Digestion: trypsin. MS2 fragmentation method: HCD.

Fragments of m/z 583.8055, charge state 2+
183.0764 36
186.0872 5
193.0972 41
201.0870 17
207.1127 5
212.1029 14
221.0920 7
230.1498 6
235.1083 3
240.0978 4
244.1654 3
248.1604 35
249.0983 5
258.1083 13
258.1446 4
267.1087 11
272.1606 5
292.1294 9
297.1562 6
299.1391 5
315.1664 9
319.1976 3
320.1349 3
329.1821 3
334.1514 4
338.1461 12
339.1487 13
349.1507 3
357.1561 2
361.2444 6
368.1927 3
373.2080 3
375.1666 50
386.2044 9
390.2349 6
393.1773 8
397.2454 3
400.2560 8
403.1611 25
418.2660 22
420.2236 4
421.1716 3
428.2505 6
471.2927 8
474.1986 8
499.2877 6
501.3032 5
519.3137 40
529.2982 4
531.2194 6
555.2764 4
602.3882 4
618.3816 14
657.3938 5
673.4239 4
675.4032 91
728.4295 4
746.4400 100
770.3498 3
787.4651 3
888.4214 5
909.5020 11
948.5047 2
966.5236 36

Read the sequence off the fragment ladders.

For precursor m/z 583.8055 and charge 2+: neutral mass 1165.596 Da.

Stepping through the y ions from the C-terminus, beginning from water plus a proton (19.018):
y2 248.1604: +229.1426 = a gap, perhaps K + T
y3 361.2444: +113.0840 = L/I
y4 418.2660: +57.0216 = G
y5 519.3137: +101.0477 = T
y6 618.3816: +99.0679 = V
y7 675.4032: +57.0216 = G
y8 746.4400: +71.0368 = A
y9 909.5020: +163.0620 = Y
y10 966.5236: +57.0216 = G
Spacing between the final y ion and MH+: 200.08 = a gap, perhaps A + E, or C + P

b ions, from the N-terminus, starting at a proton (1.007):
b2 201.0870: +200.0797 = a gap, perhaps A + E, or C + P
b3 258.1083: +57.0213 = G
b4 421.1716: +163.0633 = Y

Together the steps give <gap 200.0797>GYAGVTGL<gap 229.1426>, with each open stretch written as its mass. Any L could be I.

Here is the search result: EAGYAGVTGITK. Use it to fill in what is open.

200.0797 = EA (calculated 200.080)
229.1426 = TK (calculated 229.143)
The whole peptide comes to 1165.598 Da, against 1165.596 measured.

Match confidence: confident
Ions assigned: {"248.1604": "y2+", "361.2444": "y3+", "418.2660": "y4+", "519.3137": "y5+", "618.3816": "y6+", "675.4032": "y7+", "746.4400": "y8+", "909.5020": "y9+", "966.5236": "y10+", "201.0870": "b2+", "258.1083": "b3+", "421.1716": "b4+", "230.1498": "y2-H2O+", "400.2560": "y4-H2O+", "501.3032": "y5-H2O+", "657.3938": "y7-H2O+", "728.4295": "y8-H2O+", "183.0764": "b2-H2O+", "240.0978": "b3-H2O+", "403.1611": "b4-H2O+", "474.1986": "b5-H2O+", "531.2194": "b6-H2O+", "393.1773": "a4+", "193.0972": "int. GY-CO", "207.1127": "int. YA-CO", "221.0920": "int. GY", "235.1083": "int. YA", "258.1446": "int. GVT", "272.1606": "int. TGI", "292.1294": "int. AGY", "315.1664": "int. GVTG", "329.1821": "int. AGVT", "349.1507": "int. GYAG", "373.2080": "int. TGIT"}